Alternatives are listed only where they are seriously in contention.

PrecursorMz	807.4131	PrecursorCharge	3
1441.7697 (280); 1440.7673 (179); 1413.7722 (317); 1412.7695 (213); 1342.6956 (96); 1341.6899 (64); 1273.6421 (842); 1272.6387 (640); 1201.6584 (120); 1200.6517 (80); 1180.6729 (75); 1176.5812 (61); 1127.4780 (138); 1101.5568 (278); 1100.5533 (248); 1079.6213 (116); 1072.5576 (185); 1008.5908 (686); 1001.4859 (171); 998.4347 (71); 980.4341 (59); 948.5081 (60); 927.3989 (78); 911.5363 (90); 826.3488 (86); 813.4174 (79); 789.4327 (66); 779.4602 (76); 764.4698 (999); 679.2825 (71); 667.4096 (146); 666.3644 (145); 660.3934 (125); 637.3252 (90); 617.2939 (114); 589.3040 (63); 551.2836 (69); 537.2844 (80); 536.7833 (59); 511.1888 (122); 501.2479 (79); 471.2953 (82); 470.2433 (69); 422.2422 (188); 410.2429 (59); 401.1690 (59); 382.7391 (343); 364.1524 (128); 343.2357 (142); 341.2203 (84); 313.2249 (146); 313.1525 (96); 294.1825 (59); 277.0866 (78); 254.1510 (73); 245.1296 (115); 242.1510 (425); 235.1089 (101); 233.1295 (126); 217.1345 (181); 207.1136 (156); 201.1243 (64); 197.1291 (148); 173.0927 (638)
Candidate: AYEM[Oxidation]PAFTAELTAPFPPVGAPVK
Posterior probability: 0.98
Also possible: -
PTMs: oxidation on M4; Theoretical neutral mass: 2419.2134 Da; Mass error: +1.7 ppm; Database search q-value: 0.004; From protein: Collagen alpha-1(VIII) chain (COL8A1, P27658); Order not shown by the fragments: A1-Y2, P5-A6, P16-V18, G19-A20, P21-K23
Ion assignments:
207.11 a2
235.11 b2
254.15 PVG internal
294.18 PPV internal
343.24 y3
364.15 b3
382.74 y8++
422.24 PPVGA internal
471.30 y5
511.19 b4
617.29 PAFTAE internal
679.28 b6
764.47 y8
789.43 y16-NH3++
826.35 b7
911.54 y9
927.40 b8
998.43 b9
1008.59 y10
1079.62 y11
1127.48 b10
1180.67 y12

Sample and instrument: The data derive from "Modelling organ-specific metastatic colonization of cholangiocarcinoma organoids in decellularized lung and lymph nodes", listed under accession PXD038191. The sample originates from Homo sapiens. Decellularized scaffolds homogenized, reduced, alkylated, PNGase F and trypsin digested, C18 stage-tip desalted; nanoLC 90 min gradient, Orbitrap Fusion Lumos, HCD data-dependent acquisition, label-free. The sample: material: decellularized lung tissue. Proteins were cut into peptides with trypsin. Recorded with HCD fragmentation (instrument: Orbitrap Fusion Lumos).